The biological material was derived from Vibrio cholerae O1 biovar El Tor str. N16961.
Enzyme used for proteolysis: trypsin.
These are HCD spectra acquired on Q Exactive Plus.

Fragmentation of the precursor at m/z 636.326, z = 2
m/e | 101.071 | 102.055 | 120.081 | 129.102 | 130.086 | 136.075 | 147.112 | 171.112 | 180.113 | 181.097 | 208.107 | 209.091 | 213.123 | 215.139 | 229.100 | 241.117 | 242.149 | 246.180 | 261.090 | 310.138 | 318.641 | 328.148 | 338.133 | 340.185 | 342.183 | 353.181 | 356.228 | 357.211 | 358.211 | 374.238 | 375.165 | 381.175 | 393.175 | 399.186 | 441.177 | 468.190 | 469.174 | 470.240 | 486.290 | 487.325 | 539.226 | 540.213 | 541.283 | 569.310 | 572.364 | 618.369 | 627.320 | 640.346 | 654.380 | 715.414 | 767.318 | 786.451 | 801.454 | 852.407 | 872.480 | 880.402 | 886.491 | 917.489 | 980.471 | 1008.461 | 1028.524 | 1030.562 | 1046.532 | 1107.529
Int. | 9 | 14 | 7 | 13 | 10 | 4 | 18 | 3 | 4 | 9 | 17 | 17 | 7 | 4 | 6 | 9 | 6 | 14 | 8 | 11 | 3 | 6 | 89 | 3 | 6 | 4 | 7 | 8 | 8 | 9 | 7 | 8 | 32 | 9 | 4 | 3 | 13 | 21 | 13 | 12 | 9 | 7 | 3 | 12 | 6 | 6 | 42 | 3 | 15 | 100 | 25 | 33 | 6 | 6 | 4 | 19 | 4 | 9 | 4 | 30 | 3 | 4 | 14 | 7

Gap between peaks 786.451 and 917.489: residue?
Between the peaks lies a gap of 131.038, matching methionine (M), for which the residue mass is 131.040.

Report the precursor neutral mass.
Neutral mass: 1270.637 Da; formula: (m/z − 1.00728) × 2.

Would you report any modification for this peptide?
No, there is none to report.

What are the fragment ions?
y1 +K (147.112), y2 +V (246.180), y3 +Q (374.238), y4 +L (487.325), y6 +PM (715.414), y6^2 (358.211), y7 +A (786.451), y8 +M (917.489), y9 +E (1046.532), y1-H2O (129.102), y1-NH3 (130.086), y3-H2O (356.228), y3-NH3 (357.211), y9-H2O (1028.524), b2-H2O (208.107), b2-NH3 (209.091), b3-NH3 (338.133), b4-H2O (468.190), b4-NH3 (469.174), b5-H2O (539.226), b5-NH3 (540.213), b7-H2O (767.318), b8-H2O (880.402), b9-H2O (1008.461), b10-H2O (1107.529), a1 (101.071), p-H2O^2 (627.320), int PM (229.100), int LQ (242.149), int EM (261.090), int PML (342.183), int PMLQ (470.240), int PMLQV (569.310), Imm-E (102.055)

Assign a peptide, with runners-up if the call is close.
1. QPEMAPMLQVK, secure, 99%